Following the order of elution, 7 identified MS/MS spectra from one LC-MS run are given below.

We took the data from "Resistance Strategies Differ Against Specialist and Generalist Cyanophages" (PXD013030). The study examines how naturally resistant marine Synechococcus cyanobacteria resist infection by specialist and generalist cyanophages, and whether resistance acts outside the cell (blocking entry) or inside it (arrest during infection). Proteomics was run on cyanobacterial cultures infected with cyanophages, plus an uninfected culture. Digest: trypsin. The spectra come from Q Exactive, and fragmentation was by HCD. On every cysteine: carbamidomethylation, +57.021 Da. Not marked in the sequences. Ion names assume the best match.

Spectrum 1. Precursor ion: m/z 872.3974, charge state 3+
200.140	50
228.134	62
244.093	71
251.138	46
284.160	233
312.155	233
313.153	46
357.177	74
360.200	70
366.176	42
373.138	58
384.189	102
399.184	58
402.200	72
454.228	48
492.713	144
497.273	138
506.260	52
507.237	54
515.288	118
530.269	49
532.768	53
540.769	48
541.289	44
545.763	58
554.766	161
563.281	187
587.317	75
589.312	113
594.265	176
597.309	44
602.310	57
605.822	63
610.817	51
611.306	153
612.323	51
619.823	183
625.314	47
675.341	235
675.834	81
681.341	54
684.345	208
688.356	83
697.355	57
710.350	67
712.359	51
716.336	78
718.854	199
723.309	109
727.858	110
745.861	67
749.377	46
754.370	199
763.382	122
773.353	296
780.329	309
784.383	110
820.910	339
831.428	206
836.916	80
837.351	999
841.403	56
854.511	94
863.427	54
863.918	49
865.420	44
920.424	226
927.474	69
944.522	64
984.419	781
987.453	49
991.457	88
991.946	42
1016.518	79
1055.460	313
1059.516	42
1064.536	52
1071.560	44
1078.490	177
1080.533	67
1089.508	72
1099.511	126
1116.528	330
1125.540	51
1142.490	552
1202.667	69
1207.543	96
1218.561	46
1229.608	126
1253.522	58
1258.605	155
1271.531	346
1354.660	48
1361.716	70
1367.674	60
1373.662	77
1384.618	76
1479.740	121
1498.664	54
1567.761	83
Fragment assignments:
- 360.200: y3 +ANR
- 507.237: y4 +M[Oxidation]
- 594.265: y5 +S
- 723.309: y6 +E
- 780.329: y7 +G
- 837.351: y8 +G
- 984.419: y9 +F
- 492.713: y9^2
- 1055.460: y10 +A
- 1142.490: y11 +S
- 1271.531: y12 +E
- 1384.618: y13 +L
- 1498.664: y14 +N
- 991.946: y19^2
- 1099.511: y21^2 +SK
- 530.269: y5-CH4SO
- 716.336: y7-CH4SO
- 773.353: y8-CH4SO
- 920.424: y9-CH4SO
- 991.457: y10-CH4SO
- 1078.490: y11-CH4SO
- 1253.522: y12-H2O
- 1567.761: b15-CH4SO
- 244.093: internal GGE
- 357.177: internal NLE
Top candidate: [Acetyl]-M[Oxidation]DLSKPSTQANLESAFGGESM[Oxidation]ANR
ID confidence: 0.90
Other possibilities: M[Oxidation]DLSK[Acetyl]PSTQANLESAFGGESM[Oxidation]ANR 0.05
Calculated mass: 2614.1639 Da; Matched intensity: 43%; Neutral mass: 2614.170 Da

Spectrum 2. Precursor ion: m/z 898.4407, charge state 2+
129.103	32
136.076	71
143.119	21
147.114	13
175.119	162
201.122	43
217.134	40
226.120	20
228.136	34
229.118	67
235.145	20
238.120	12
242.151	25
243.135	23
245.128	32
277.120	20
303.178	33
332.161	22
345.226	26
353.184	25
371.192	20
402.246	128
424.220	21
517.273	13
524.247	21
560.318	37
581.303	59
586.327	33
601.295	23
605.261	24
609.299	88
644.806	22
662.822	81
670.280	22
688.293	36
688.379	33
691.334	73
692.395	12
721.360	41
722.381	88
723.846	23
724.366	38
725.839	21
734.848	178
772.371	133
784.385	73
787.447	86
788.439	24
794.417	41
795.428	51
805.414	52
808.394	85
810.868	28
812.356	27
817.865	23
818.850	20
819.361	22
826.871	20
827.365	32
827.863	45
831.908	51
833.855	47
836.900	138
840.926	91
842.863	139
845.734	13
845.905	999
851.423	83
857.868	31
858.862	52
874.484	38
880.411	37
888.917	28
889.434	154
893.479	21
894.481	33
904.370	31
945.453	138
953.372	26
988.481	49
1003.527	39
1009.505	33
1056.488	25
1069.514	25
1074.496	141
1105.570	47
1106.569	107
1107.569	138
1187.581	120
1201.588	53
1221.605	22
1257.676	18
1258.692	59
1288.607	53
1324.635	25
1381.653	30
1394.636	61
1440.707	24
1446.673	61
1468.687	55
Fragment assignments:
- 175.119: y1 +R
- 303.178: y2 +Q
- 402.246: y3 +V
- 517.273: y4 +D
- 721.360: y6 +GF
- 808.394: y7 +S
- 945.453: y8 +H
- 1074.496: y9 +E
- 1187.581: y10 +L
- 1324.635: y11 +H
- 662.822: y11^2
- 1381.653: y12 +G
- 691.334: y12^2
- 1468.687: y13 +S
- 734.848: y13^2
- 784.385: y14^2 +V
- 840.926: y15^2 +L
- 229.118: b2 +DL
- 609.299: b6
- 722.381: b7 +L
- 851.423: b8 +E
- 988.481: b9 +H
- 1394.636: b13
- 1056.488: y9-H2O
- 725.839: y13-H2O^2
- 201.122: a2
- 581.303: a6
- 889.434: parent-H2O^2
Top candidate: DLVSGHLEHSGFDVQR
ID confidence: 0.99
Other possibilities: nothing close
Calculated mass: 1794.8649 Da; Matched intensity: 37%; Neutral mass: 1794.867 Da

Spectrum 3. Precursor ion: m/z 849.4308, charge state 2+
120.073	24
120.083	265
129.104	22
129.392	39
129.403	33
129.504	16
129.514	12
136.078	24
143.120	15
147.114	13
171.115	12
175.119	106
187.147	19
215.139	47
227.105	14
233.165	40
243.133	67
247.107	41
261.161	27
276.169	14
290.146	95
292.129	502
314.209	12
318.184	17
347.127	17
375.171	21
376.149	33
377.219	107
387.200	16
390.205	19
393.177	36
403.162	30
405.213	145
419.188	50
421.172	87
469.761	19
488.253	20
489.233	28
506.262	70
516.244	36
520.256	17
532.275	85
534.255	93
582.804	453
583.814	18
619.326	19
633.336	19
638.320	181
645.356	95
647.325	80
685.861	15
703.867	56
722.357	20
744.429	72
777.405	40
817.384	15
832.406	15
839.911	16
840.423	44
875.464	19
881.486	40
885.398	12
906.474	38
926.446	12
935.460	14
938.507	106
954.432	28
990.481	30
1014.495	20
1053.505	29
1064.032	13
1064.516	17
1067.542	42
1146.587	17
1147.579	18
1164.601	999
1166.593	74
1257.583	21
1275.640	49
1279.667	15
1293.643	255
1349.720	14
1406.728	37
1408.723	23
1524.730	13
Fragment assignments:
- 175.119: y1 +R
- 290.146: y2 +D
- 419.188: y3 +E
- 532.275: y4 +L
- 645.356: y5 +I
- 744.429: y6 +V
- 881.486: y7 +H
- 938.507: y8 +G
- 469.761: y8^2
- 1067.542: y9 +E
- 1164.601: y10 +P
- 582.804: y10^2
- 1293.643: y11 +E
- 647.325: y11^2
- 1406.728: y12 +I
- 703.867: y12^2
- 777.405: y13^2 +F
- 292.129: b3 +SGF
- 405.213: b4 +I
- 534.255: b5 +E
- 954.432: b9
- 1053.505: b10 +V
- 1166.593: b11 +I
- 1279.667: b12 +L
- 1408.723: b13 +E
- 1146.587: y10-H2O
- 1147.579: y10-NH3
- 1275.640: y11-H2O
- 638.320: y11-H2O^2
- 387.200: b4-H2O
- 516.244: b5-H2O
- 377.219: a4
- 506.262: a5
- 840.423: parent-H2O^2
- 215.139: internal IE-CO
- 227.105: internal EP
- 233.165: internal FI-CO
- 243.133: internal IE
- 261.161: internal FI
- 390.205: internal FIE
- 633.336: internal PEGHVI
- 120.083: imm(F)
Top candidate: SGFIEPEGHVILEDR
ID confidence: 0.99
Other possibilities: nothing close
Calculated mass: 1696.8420 Da; Matched intensity: 83%; Neutral mass: 1696.847 Da

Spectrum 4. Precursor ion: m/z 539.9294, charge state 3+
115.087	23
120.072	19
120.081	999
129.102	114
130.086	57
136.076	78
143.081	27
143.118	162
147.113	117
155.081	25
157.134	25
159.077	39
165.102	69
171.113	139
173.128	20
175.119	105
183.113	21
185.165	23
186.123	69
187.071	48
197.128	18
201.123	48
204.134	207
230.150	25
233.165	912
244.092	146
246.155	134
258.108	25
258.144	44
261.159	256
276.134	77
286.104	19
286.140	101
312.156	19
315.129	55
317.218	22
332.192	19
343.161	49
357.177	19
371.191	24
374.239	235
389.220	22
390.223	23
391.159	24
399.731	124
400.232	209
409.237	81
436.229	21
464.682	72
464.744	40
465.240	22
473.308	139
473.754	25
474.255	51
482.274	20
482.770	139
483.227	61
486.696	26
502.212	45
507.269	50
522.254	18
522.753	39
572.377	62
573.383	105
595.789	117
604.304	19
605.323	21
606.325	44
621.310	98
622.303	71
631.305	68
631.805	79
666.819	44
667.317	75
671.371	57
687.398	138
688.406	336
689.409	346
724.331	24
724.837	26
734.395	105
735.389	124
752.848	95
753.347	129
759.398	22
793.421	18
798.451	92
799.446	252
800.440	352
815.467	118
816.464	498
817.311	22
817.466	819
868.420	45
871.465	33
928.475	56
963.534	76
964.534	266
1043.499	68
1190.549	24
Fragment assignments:
- 175.119: y1 +R
- 246.155: y2 +A
- 507.269: y4 +FN
- 621.310: y5 +N
- 734.395: y6 +L
- 436.229: y7^2 +H
- 928.475: y8 +G
- 464.744: y8^2
- 1043.499: y9 +D
- 522.254: y9^2
- 595.789: y10^2 +F
- 631.305: y11^2 +A
- 666.819: y12^2 +A
- 724.331: y13^2 +D
- 483.227: y13^3
- 752.848: y14^2 +G
- 171.113: b2 +LG
- 286.140: b3 +D
- 357.177: b4 +A
- 622.303: y11-H2O^2
- 143.118: a2
- 258.144: a3
- 244.092: internal GDA
- 258.108: internal DAA
- 315.129: internal GDAA
- 391.159: internal AFDG
- 120.081: imm(F)
- 631.805: y11^2 M+1
- 724.837: y13^2 M+1
- 753.347: y14^2 M+1
Top candidate: LGDAAFDGHLNFNAR
ID confidence: 0.99
Other possibilities: nothing close
Calculated mass: 1616.7696 Da; Matched intensity: 29%; Neutral mass: 1616.766 Da

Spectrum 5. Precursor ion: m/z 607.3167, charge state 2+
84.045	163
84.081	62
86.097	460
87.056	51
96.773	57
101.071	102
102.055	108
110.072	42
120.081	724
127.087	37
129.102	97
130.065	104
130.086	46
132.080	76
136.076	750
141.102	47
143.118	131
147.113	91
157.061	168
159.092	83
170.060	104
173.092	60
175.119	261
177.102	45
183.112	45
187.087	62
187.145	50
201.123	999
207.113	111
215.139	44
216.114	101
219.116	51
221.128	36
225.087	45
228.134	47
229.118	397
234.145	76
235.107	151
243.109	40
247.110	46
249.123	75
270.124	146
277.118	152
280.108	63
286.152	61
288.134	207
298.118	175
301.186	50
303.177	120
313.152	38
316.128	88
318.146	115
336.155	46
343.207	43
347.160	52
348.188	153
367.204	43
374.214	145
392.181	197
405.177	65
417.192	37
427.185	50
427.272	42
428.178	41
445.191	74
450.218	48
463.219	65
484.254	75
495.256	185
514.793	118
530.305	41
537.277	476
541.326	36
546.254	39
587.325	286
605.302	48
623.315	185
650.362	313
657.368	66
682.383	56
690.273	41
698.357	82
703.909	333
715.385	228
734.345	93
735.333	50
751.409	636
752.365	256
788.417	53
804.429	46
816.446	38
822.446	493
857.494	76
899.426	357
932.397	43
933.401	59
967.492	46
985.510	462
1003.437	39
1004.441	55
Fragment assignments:
- 175.119: y1 +R
- 303.177: y2 +Q
- 374.214: y3 +A
- 537.277: y4 +Y
- 650.362: y5 +L
- 751.409: y6 +T
- 822.446: y7 +A
- 985.510: y8 +Y
- 229.118: b2 +DI
- 392.181: b3 +Y
- 463.219: b4 +A
- 286.152: y2-NH3
- 367.204: y6-H2O^2
- 804.429: y7-H2O
- 967.492: y8-H2O
- 484.254: y8-H2O^2
- 546.254: b5-H2O
- 201.123: a2
- 173.092: internal AT
- 187.145: internal TL-CO
- 207.113: internal YA-CO
- 215.139: internal TL
- 235.107: internal YA
- 318.146: internal YAT-H2O
- 336.155: internal YAT
- 84.045: imm(Q-NH3)
- 86.097: imm(L/I)
- 101.071: imm(Q)
- 136.076: imm(Y)
Top candidate: DIYATLYAQR
ID confidence: 0.99
Other possibilities: nothing close
Calculated mass: 1212.6139 Da; Matched intensity: 50%; Neutral mass: 1212.619 Da

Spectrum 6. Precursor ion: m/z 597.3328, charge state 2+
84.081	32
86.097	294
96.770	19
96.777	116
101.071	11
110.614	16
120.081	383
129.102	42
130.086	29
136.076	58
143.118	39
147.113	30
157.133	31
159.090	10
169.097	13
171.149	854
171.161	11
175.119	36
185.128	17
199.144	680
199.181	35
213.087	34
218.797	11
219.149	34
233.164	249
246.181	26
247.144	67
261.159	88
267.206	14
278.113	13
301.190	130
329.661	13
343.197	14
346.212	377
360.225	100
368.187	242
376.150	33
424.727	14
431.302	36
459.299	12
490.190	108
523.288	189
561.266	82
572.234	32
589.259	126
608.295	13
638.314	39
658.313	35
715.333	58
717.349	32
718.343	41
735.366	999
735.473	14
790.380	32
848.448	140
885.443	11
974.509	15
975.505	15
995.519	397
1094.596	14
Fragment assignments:
- 147.113: y1 +K
- 246.181: y2 +V
- 360.225: y3 +N
- 523.288: y4 +Y
- 638.314: y5 +D
- 735.366: y6 +P
- 368.187: y6^2
- 848.448: y7 +L
- 424.727: y7^2
- 995.519: y8 +F
- 1094.596: y9 +V
- 199.144: b2 +VV
- 346.212: b3 +F
- 459.299: b4 +L
- 129.102: y1-H2O
- 130.086: y1-NH3
- 343.197: y3-NH3
- 718.343: y6-NH3
- 171.149: a2
- 431.302: a4
- 213.087: internal PD
- 219.149: internal VF-CO
- 233.164: internal FL-CO
- 247.144: internal VF
- 261.159: internal FL
- 278.113: internal YN
- 376.150: internal PDY
- 490.190: internal PDYN
- 589.259: internal PDYNV
- 84.081: imm(K-NH3)
- 86.097: imm(L/I)
- 120.081: imm(F)
- 136.076: imm(Y)
Top candidate: VVFLPDYNVK
ID confidence: 0.99
Other possibilities: nothing close
Calculated mass: 1192.6492 Da; Matched intensity: 87%; Neutral mass: 1192.651 Da

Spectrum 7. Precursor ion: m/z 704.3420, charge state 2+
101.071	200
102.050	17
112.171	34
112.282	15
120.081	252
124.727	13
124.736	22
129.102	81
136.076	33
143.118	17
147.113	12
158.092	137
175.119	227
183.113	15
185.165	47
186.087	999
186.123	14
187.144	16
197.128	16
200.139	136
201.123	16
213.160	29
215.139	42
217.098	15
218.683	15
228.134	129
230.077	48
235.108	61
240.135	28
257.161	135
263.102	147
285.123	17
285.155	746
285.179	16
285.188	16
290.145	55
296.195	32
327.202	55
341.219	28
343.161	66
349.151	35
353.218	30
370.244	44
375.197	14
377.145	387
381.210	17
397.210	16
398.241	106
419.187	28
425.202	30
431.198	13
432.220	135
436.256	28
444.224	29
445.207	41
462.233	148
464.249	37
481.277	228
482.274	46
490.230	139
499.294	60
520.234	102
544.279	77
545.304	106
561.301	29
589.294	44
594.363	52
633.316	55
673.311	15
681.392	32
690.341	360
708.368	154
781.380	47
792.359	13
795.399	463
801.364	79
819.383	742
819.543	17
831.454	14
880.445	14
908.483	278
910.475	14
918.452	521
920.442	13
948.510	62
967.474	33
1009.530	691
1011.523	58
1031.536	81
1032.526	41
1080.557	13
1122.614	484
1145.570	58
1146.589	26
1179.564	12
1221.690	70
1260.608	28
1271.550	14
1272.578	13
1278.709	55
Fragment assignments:
- 175.119: y1 +R
- 290.145: y2 +D
- 419.187: y3 +E
- 520.234: y4 +T
- 633.316: y5 +L
- 690.341: y6 +G
- 819.383: y7 +E
- 918.452: y8 +V
- 1031.536: y9 +L
- 1145.570: y10 +N
- 1260.608: y11 +D
- 263.102: b2 +FD
- 377.145: b3 +N
- 490.230: b4 +L
- 589.294: b5 +V
- 158.092: y1-NH3
- 673.311: y6-NH3
- 235.108: a2
- 349.151: a3
- 462.233: a4
- 561.301: a5
- 327.202: internal NLV
- 343.161: internal DNL
- 120.081: imm(F)
Top candidate: FDNLVEGLTEDR
ID confidence: 0.99
Other possibilities: nothing close
Calculated mass: 1406.6678 Da; Matched intensity: 36%; Neutral mass: 1406.669 Da